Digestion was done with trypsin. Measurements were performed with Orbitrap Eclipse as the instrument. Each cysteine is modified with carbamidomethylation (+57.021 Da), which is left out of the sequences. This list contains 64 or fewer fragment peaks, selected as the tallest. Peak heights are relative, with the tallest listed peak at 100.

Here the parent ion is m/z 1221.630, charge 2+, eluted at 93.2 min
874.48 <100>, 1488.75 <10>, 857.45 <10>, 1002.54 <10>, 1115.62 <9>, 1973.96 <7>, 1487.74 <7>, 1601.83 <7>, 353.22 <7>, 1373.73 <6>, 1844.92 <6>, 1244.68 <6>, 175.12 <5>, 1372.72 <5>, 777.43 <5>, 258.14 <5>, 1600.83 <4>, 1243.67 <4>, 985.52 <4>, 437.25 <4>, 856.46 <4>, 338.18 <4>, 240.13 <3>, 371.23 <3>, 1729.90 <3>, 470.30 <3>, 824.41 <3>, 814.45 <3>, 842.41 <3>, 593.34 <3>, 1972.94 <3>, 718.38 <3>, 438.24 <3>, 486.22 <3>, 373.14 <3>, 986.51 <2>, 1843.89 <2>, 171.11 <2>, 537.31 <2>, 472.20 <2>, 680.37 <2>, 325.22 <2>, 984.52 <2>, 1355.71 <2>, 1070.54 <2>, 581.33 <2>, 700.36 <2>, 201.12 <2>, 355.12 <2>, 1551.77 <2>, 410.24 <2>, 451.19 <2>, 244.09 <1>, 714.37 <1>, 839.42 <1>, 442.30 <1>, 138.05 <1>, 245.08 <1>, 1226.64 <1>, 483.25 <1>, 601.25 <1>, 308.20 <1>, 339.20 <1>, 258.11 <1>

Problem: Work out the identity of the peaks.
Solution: {"175.12": "y1 +R", "338.18": "y2 +Y", "437.25": "y3 +V", "593.34": "y5 +GV", "680.37": "y6 +S", "777.43": "y7 +P", "874.48": "y8 +P", "1002.54": "y9 +Q", "1115.62": "y10 +L", "1243.67": "y11 +Q", "1372.72": "y12 +E", "1487.74": "y13 +D", "1600.83": "y14 +L", "1972.94": "y17 +EDQ", "171.11": "b2 +GL", "258.14": "b3 +S", "371.23": "b4 +L", "470.30": "b5 +V", "714.37": "b7 +ED", "842.41": "b8 +Q", "1070.54": "b10 +LD", "856.46": "y8-H2O", "857.45": "y8-NH3", "984.52": "y9-H2O", "985.52": "y9-NH3", "1226.64": "y11-NH3", "240.13": "b3-H2O", "353.22": "b4-H2O", "581.33": "b6-H2O", "824.41": "b8-H2O", "1551.77": "b14-NH3", "442.30": "a5", "201.12": "int LS", "244.09": "int DQ", "245.08": "int ED", "339.20": "int LQP", "355.12": "int EDQ-H2O", "373.14": "int EDQ", "472.20": "int VEDQ", "486.22": "int EDQL", "1244.68": "y11 13C", "1373.73": "y12 13C", "1488.75": "y13 13C", "1601.83": "y14 13C"}

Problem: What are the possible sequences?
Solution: GLSLVEDQLDEQLQPPSGVVYR 99%

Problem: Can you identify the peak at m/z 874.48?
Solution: You are looking at y8 at m/z 874.48, which corresponds to the last 8 residues (PPSGVVYR), charge 1+.

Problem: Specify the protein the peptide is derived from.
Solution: Microtubule-binding protein (TGME49_249990, A0A125YQ73), residues 212 to 233.

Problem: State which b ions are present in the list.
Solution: b2, b3, b4, b5, b7, b8 and b10.

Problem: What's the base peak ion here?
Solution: mz=874.48; ion=y8; description=the last 8 residues (PPSGVVYR), charge 1+